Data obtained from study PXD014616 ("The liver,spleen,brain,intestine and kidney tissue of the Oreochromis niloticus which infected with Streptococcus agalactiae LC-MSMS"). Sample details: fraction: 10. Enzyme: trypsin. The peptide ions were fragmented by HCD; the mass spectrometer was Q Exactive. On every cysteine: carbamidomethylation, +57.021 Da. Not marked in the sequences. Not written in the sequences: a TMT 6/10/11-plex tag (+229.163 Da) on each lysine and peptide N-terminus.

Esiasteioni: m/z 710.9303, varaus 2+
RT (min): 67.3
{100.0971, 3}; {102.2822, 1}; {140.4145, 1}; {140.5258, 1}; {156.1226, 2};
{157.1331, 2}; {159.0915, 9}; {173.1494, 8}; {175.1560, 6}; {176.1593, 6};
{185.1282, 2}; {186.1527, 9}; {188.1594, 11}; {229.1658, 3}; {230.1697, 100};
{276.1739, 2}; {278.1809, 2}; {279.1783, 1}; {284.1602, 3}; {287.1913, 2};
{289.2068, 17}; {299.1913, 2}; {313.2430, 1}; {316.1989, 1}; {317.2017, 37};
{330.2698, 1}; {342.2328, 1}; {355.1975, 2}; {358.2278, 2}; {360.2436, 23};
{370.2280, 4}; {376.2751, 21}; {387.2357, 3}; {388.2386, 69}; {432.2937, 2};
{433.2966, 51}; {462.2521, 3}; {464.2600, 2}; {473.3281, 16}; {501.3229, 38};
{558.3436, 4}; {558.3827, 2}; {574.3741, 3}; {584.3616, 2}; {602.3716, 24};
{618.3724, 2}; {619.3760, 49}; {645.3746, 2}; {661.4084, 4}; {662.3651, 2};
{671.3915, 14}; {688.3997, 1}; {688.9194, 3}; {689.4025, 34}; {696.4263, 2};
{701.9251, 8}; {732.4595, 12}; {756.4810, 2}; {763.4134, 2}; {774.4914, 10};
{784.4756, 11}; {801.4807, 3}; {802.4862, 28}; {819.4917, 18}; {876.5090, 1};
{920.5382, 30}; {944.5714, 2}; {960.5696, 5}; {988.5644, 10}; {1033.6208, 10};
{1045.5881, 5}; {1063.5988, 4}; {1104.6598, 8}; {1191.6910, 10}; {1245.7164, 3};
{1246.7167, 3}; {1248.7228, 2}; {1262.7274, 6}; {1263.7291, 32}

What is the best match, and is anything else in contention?
* SAITSLWGK (99%)

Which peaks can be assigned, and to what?
mz,ion
157.1331,internal AI-CO
159.0915,immonium W
185.1282,internal AI
230.1697,cleaved tag
289.2068,a1
317.2017,b1
360.2436,a2
370.2280,b2-H2O
376.2751,y1
388.2386,b2
433.2966,y2
473.3281,a3
501.3229,b3
574.3741,a4
584.3616,b4-H2O
602.3716,b4
619.3760,y3
661.4084,a5
671.3915,b5-H2O
689.4025,b5
701.9251,precursor-H2O++
732.4595,y4
774.4914,a6
784.4756,b6-H2O
801.4807,y5-H2O
802.4862,b6
819.4917,y5
920.5382,y6
960.5696,a7
988.5644,b7
1033.6208,y7
1045.5881,b8
1104.6598,y8